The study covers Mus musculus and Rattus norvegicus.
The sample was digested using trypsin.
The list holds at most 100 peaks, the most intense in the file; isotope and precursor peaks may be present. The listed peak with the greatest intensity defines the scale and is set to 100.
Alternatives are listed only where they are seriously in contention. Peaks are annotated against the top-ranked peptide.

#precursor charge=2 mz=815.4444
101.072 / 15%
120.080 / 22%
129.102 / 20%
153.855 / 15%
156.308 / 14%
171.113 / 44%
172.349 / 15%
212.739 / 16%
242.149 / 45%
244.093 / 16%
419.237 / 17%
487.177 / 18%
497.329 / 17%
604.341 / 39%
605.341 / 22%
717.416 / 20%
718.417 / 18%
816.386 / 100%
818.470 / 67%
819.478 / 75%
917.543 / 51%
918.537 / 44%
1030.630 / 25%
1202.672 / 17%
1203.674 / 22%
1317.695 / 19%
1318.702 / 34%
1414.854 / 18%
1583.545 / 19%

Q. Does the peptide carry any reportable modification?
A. Modifications to report: none.

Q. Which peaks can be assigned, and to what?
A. 604.341 [y6] | 717.416 [y7] | 818.470 [y8] | 917.543 [y9] | 1030.630 [y10] | 1202.672 [y12] | 1317.695 [y13] | 171.113 [b2] | 242.149 [b3] | 244.093 [internal-ADG] | 605.341 [y6 M+1] | 718.417 [y7 M+1] | 1203.674 [y12 M+1]

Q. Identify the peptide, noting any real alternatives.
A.
  IGAADGDLVTLGTTIGR (99%)

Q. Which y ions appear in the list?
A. y6, y7, y8, y9, y10, y12 and y13.

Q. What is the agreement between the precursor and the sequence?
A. Using the theoretical m/z of 815.4440, one obtains an error of +0.6 ppm.

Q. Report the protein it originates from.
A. Teneurin-2 (Tenm2, Q9WTS5, Mus musculus), residues 2614 to 2630 (other genes whose proteins hold it: 1).